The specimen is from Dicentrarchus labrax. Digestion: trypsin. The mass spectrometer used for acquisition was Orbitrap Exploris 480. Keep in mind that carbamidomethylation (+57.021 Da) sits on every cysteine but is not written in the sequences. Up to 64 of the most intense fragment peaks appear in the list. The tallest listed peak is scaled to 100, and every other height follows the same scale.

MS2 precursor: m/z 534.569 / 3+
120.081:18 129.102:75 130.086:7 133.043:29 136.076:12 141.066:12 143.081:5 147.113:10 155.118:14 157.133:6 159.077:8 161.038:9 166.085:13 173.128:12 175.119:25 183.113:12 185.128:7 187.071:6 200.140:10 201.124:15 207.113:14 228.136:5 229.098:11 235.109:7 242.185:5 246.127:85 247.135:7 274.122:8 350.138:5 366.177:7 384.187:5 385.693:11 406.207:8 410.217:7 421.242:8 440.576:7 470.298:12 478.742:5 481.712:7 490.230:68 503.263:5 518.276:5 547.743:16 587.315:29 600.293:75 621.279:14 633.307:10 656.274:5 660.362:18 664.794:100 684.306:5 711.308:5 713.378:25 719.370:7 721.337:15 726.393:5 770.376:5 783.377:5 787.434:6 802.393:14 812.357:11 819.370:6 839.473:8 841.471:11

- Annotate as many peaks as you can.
  175.119 = y1 +R | 410.217 = y6²⁺ | 490.230 = y7²⁺ +C | 547.743 = y8²⁺ +D | 621.279 = y9²⁺ +F | 664.794 = y10²⁺ +S | 721.337 = y11²⁺ +L | 274.122 = b2 +CL | 802.393 = y6-NH3 | 481.712 = y7-NH3²⁺ | 133.043 = a1 | 246.127 = a2 | 173.128 = internal LS-CO | 183.113 = internal LS-H2O | 201.124 = internal LS | 207.113 = internal SF-CO | 235.109 = internal SF | 350.138 = internal SFD | 120.081 = imm F | 136.076 = imm Y

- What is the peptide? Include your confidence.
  {"CLSFDCPNNYRR": "99%"}

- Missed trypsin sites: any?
  1 missed: after R11.

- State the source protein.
  Fibulin-1 (fbln1, A0A8C4I756), residues 535 to 546.

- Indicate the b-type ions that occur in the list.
  b2.

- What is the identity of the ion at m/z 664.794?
  m/z 664.794: y10²⁺, the last 10 residues (SFDCPNNYRR), charge 2+.